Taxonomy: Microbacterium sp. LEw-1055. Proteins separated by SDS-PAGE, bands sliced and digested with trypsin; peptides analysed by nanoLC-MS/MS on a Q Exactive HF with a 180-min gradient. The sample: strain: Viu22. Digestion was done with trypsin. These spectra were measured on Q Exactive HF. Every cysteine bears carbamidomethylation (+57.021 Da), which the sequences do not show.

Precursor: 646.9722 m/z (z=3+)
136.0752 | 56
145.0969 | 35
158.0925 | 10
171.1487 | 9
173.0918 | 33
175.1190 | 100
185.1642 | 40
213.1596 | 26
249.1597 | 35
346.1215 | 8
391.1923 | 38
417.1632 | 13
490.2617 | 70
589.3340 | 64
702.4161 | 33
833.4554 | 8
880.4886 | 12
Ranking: {"TAEDVGSTTEDMLVVSER": "90%"}
Mods: none
Chemical formula: C78H131N21O34S
Calculated monoisotopic mass: 1937.8888 Da
Bond coverage: 8 of 17
Fragment matches: 145.0969: a(2), 158.0925: y(1)-17, 173.0918: b(2), 175.1190: y(1), 185.1642: int LV-28, 213.1596: int LV, 391.1923: y(3), 417.1632: b(4), 490.2617: y(4), 589.3340: y(5), 702.4161: y(6), 833.4554: y(7)